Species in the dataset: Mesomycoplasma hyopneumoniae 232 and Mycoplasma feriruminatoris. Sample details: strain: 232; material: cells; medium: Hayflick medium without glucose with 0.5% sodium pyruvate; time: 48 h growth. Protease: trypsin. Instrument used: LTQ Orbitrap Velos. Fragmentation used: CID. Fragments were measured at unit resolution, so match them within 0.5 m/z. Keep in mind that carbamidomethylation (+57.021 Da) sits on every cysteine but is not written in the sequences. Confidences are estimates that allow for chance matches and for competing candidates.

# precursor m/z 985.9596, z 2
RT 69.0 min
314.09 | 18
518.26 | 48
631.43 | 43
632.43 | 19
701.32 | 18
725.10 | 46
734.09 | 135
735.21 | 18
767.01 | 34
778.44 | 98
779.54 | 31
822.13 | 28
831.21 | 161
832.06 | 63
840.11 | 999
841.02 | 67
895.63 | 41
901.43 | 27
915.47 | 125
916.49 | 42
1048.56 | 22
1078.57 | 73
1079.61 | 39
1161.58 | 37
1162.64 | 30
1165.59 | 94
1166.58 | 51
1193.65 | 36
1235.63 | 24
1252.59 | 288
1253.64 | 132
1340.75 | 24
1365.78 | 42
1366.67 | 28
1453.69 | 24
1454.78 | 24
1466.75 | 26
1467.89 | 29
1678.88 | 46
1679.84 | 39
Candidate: YEPDTISSYHFLNQEK (confidence 99%)
PTMs: none
Calculated monoisotopic mass: 1969.9058 Da
Explained intensity: 88%
Measured neutral mass: 1969.905 Da
Annotated peaks:
840.11 y14++
1252.59 y10
831.21 y14-H2O++
734.09 y12++
1253.64 y10 isotope
915.47 y7
778.44 y6
1165.59 y9
1078.57 y8
1166.58 y9 isotope
518.26 y4
1678.88 y14
631.43 y5
916.49 y7 isotope
1365.78 y11
895.63 y15-H2O++
1079.61 y8 isotope
1679.84 y14 isotope
1193.65 b10
779.54 y6 isotope
1467.89 y12 isotope
1366.67 y11 isotope
1466.75 y12
1454.78 b12 isotope
1340.75 b11
1453.69 b12
1235.63 y10-NH3
632.43 y5 isotope
701.32 b6-H2O